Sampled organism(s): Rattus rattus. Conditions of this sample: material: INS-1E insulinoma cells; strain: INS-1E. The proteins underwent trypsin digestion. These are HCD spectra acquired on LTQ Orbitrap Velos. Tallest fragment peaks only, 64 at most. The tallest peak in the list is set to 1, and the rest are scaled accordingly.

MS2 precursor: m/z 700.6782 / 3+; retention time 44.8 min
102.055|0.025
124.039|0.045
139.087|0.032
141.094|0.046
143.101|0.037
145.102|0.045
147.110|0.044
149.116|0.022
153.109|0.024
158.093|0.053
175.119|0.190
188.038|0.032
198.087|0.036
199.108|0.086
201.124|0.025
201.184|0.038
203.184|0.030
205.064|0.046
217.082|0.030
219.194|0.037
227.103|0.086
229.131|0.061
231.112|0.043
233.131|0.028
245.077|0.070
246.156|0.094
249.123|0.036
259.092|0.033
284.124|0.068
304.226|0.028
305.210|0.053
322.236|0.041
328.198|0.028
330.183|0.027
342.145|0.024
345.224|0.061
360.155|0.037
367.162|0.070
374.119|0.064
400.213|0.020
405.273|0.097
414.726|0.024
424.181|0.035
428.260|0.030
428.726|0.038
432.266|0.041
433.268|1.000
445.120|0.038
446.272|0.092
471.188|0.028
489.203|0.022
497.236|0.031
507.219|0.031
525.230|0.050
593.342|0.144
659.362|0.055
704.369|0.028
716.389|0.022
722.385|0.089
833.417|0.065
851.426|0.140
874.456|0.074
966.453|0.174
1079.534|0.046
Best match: [iTRAQ8plex]-QPEGTGM[Oxidation]IDEEFTVAR [almost certain]
PTMs: an iTRAQ 8-plex tag on the N-terminus and oxidation on M7 | Error: -1.0 ppm | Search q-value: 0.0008 | Protein match: Kinesin-1 heavy chain (Kif5b, Q2PQA9)
Assignments: {"433.268": "b1", "175.119": "y1", "966.453": "y8", "593.342": "y5", "851.426": "y7", "405.273": "a1", "246.156": "y2", "446.272": "y4", "722.385": "y6", "199.108": "int. PE-CO", "227.103": "int. PE", "874.456": "b6", "245.077": "int. DE", "284.124": "int. PEG", "833.417": "y7-H2O", "374.119": "int. DEE", "345.224": "y3", "229.131": "y2-NH3", "659.362": "b3", "305.210": "cleaved tag", "158.093": "y1-NH3", "205.064": "int. GM[Oxidation]", "1079.534": "y9", "231.112": "int. FT-H2O", "249.123": "int. FT", "259.092": "int. EE", "217.082": "int. DE-CO", "428.260": "y4-H2O", "704.369": "y6-H2O", "328.198": "y3-NH3", "201.124": "int. TV", "102.055": "immonium E", "716.389": "b4"}